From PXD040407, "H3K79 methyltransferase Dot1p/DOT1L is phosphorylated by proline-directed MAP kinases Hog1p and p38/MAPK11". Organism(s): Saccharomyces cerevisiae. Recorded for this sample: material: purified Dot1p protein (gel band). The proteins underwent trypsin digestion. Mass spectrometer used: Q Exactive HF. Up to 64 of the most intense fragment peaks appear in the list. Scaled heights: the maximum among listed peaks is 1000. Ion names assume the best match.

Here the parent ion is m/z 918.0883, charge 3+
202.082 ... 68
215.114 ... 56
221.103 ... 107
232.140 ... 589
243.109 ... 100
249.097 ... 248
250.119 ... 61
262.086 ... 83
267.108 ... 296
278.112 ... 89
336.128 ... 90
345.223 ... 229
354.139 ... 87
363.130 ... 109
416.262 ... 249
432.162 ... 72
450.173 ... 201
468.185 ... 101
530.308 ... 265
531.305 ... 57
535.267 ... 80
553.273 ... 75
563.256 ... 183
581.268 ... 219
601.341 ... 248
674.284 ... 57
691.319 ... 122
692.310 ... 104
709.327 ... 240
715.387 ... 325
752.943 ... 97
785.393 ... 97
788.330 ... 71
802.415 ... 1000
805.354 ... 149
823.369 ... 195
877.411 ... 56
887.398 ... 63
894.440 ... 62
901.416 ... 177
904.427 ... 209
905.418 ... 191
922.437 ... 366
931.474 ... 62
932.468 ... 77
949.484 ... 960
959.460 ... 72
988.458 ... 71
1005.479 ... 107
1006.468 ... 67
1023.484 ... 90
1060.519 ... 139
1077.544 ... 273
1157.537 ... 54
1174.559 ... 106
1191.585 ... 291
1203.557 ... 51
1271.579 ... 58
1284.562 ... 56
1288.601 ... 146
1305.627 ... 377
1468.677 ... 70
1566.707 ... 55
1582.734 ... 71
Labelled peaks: 232.140 (y2+ +GR), 345.223 (y3+ +I), 416.262 (y4+ +A), 530.308 (y5+ +N), 601.341 (y6+ +A), 715.387 (y7+ +N), 802.415 (y8+ +S), 949.484 (y9+ +F), 1077.544 (y10+ +Q), 1191.585 (y11+ +N), 1305.627 (y12+ +N), 1582.734 (y14+ +NY), 267.108 (b2+ +EH), 354.139 (b3+ +S), 468.185 (b4+ +N), 581.268 (b5+ +L), 709.327 (b6+ +Q), 823.369 (b7+ +N), 922.437 (b8+ +V), 1023.484 (b9+ +T), 1284.562 (b11+ +M[Oxidation]N), 215.114 (y2-NH3+), 785.393 (y8-NH3+), 931.474 (y9-H2O+), 1060.519 (y10-NH3+), 1174.559 (y11-NH3+), 1288.601 (y12-NH3+), 249.097 (b2-H2O+), 336.128 (b3-H2O+), 450.173 (b4-H2O+), 563.256 (b5-H2O+), 691.319 (b6-H2O+), 805.354 (b7-H2O+), 904.427 (b8-H2O+), 905.418 (b8-NH3+), 1005.479 (b9-H2O+), 553.273 (a5+), 894.440 (a8+), 202.082 (SN internal), 243.109 (QN internal), 250.119 (NY-CO internal), 262.086 (M[Oxidation]N internal), 278.112 (NY internal), 363.130 (TM[Oxidation]N internal)
Likeliest peptide: EHSNLQNVTM[Oxidation]NYNNQFSNANAIGR [very strong, 99%]
Mods: oxidation on M10 | Formula: C113H174N38O41S | Calculated monoisotopic mass: 2751.2419 Da | Cleavages seen: 21 of 23 | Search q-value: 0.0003 | Precursor neutral mass: 2751.243 Da | Stretches of unproven order: E1-H2, G23-R24